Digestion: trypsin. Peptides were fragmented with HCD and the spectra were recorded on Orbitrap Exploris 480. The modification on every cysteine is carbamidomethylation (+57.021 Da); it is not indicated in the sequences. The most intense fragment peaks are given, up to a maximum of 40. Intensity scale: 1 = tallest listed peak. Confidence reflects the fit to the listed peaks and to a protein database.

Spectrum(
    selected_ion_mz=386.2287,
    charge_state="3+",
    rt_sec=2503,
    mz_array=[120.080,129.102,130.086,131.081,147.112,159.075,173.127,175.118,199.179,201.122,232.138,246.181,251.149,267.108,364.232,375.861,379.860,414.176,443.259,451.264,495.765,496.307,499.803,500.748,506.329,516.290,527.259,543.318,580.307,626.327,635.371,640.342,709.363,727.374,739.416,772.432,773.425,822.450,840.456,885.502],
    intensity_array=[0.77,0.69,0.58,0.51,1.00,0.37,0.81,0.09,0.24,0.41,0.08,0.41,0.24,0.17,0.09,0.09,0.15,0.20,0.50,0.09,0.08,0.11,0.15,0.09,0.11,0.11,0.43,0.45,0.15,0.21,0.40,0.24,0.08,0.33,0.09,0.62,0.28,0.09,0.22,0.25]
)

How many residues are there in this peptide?
Peptide length = 10 residues.

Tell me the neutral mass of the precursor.
The m/z less the proton mass (1.00728), all multiplied by 3, is 1155.664 Da.

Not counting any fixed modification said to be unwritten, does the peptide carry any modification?
No, nothing to report.

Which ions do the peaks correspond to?
147.11 y1+ +K, 246.18 y2+ +V, 506.33 y4+ +FI, 635.37 y5+ +E, 772.43 y6+ +H, 885.50 y7+ +L, 443.26 y7++, 499.80 y8++ +L, 543.32 y9++ +S, 159.08 b2+ +AS, 129.10 y1-H2O+, 130.09 y1-NH3+, 131.08 a2+, 173.13 int SL-CO, 201.12 int SL, 251.15 int LH, 267.11 int HE, 364.23 int LLH, 414.18 int HEF, 451.26 int SLLH, 527.26 int LHEF, 120.08 imm F

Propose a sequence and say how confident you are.
ASLLHEFIVK, 0.99

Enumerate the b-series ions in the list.
b2.

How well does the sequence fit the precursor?
Referenced to the computed m/z of 386.2290, the error is -0.8 ppm.

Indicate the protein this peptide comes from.
U6 snRNA-specific terminal uridylyltransferase (usip-1, Q23652), residues 290 to 299.